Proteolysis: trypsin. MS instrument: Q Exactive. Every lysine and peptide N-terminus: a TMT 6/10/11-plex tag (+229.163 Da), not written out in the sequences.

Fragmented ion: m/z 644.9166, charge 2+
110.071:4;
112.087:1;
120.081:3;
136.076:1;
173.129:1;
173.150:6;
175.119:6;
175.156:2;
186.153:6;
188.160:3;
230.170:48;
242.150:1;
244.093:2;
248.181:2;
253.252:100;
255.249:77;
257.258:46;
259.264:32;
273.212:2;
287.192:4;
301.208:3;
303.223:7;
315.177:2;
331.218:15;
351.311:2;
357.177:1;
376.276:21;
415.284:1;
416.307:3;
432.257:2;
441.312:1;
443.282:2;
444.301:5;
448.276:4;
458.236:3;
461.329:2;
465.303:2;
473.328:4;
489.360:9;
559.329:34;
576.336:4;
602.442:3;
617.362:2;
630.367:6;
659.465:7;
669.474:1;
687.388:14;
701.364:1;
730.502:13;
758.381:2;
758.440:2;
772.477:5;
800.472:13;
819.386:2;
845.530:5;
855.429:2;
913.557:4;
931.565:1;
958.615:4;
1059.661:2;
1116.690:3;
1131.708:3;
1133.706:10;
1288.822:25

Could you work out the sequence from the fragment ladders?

The precursor ion (m/z 644.9166, charge 2+) has a neutral mass of 1287.819 Da.

For the y series, read from the C-terminus and start from water plus a proton (19.018):
y1 376.276: +357.258 = K(+229.16)
y2 489.360: +113.084 = L/I
y3 602.442: +113.082 = L/I
y4 659.465: +57.023 = G
y5 730.502: +71.037 = A
y6 845.530: +115.028 = D
y7 958.615: +113.085 = L/I
From the final y ion to the full peptide (MH+): 330.21 = T with the terminal +229.16

b series read N-terminus first; origin at a proton (1.007):
b1 331.218: +330.211 = T with the terminal +229.16
b2 444.301: +113.083 = L/I
b3 559.329: +115.028 = D
b4 630.367: +71.038 = A
b5 687.388: +57.021 = G
b6 800.472: +113.084 = L/I
b7 913.557: +113.085 = L/I
Step from the final b ion to the whole peptide (MH+ - H2O): 357.26 = K(+229.16)

Match = TLDAGLLK, mass (calc.) = 1287.817 Da. The masses do not tell L from I, so that choice is not read from the ladders.

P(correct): 99%
What each peak is: 230.170: tag ion | 242.150: AGL internal | 244.093: DAG internal | 303.223: a1+ | 331.218: b1+ | 357.177: LDAG internal | 376.276: y1+ | 416.307: a2+ | 444.301: b2+ | 489.360: y2+ | 559.329: b3+ | 602.442: y3+ | 630.367: b4+ | 659.465: y4+ | 687.388: b5+ | 730.502: y5+ | 772.477: a6+ | 800.472: b6+ | 845.530: y6+ | 913.557: b7+ | 958.615: y7+ | 1288.822: parent+